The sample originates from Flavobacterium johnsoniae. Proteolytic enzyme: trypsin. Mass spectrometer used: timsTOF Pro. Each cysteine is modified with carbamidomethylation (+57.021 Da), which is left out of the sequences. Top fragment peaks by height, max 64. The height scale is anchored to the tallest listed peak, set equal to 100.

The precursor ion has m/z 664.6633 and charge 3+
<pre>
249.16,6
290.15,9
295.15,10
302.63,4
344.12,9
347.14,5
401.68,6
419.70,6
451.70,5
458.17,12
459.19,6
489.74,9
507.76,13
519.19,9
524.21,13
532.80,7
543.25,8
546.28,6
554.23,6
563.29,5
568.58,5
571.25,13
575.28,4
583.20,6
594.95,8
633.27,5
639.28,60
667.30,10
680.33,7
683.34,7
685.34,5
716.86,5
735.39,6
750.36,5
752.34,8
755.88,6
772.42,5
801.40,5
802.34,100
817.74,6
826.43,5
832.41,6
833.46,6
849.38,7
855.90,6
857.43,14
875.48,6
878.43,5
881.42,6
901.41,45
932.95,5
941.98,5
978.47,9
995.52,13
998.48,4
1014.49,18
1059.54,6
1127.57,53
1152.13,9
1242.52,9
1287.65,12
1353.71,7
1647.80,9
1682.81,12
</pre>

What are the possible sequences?
FFNDNNIILVYPHDDR [high, 99%]

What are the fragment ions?
y2+	290.15
b2+	295.15
y6++	401.68
y8++	507.76
b4+	524.21
y5+	639.28
y6+	802.34
y7+	901.41
b8+	978.47
y8+	1014.49
y9+	1127.57
b11+	1353.71

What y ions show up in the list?
y2, y5, y6, y7, y8 and y9.